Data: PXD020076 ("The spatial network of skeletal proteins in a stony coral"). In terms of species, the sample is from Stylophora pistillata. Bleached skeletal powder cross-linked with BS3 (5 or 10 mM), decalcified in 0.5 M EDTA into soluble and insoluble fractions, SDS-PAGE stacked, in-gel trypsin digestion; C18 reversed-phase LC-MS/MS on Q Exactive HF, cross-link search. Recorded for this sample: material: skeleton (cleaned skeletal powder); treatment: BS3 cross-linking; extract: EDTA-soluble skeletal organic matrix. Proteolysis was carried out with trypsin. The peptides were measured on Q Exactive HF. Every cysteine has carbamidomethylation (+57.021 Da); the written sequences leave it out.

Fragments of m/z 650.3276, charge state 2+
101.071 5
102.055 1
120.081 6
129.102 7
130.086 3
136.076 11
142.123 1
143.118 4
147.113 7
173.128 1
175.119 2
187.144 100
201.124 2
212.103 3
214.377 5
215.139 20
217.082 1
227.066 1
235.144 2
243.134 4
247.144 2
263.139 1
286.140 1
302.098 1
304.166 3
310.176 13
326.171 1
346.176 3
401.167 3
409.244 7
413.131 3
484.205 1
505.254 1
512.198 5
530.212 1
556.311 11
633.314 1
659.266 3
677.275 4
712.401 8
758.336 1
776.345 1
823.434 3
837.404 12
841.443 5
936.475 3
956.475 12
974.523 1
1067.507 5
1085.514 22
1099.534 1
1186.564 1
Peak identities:
- 102.06: imm. E
- 120.08: imm. F
- 129.10: y1-H2O
- 130.09: y1-NH3
- 136.08: imm. Y
- 147.11: y1
- 187.14: a2
- 215.14: b2
- 235.14: int VY-CO
- 243.13: int LE
- 247.14: int VF
- 263.14: int VY
- 286.14: int EGV
- 302.10: int N(+0.98)EG
- 304.17: int GVF
- 310.18: y2
- 326.17: b3-H2O
- 401.17: int N(+0.98)EGV
- 409.24: y3
- 556.31: y4
- 712.40: y6
- 823.43: y7-H2O
- 841.44: y7
- 956.48: y8
- 1067.51: y9-H2O
- 1085.51: y9
Proposed sequence: TLEN(+0.98)EGVFVYK
How sure: confident
Modified residues: deamidation on N4 | Precursor error: +0.9 ppm | Matched intensity: 79% | Observed mass: 1298.641 Da | Residues the ladder does not order: T1-L2, G6-V7